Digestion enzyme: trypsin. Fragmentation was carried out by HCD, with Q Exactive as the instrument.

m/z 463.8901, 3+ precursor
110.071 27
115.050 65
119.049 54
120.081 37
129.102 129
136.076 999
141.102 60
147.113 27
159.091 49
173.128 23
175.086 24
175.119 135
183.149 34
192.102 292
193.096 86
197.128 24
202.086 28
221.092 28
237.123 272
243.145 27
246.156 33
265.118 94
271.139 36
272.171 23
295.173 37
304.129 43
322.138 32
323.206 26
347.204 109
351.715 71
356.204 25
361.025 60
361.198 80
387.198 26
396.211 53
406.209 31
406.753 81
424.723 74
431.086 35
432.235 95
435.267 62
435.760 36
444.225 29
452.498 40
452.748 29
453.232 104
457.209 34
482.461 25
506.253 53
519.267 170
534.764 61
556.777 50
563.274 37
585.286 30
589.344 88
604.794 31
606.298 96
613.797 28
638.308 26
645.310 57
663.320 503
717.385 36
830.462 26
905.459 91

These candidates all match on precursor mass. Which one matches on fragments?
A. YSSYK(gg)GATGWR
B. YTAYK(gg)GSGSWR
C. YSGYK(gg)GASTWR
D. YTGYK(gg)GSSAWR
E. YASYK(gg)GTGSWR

Option: D; peptide: YTGYK(gg)GSSAWR.

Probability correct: 0.99
Assignments:
136.076: Imm-Y
159.091: Imm-W
175.119: y1
193.096: internal-GY-CO
221.092: internal-GY
237.123: a2
265.118: b2
304.129: b3-H2O
322.138: b3
361.198: y2
387.198: internal-K(gg)GS
406.209: internal-YK(gg)
432.235: y3
444.225: y7-H2O++
453.232: y7++
519.267: y4
534.764: y8++
563.274: y9++
604.794: y10-H2O++
606.298: y5
613.797: y10++
645.310: y6-H2O
663.320: y6
905.459: y7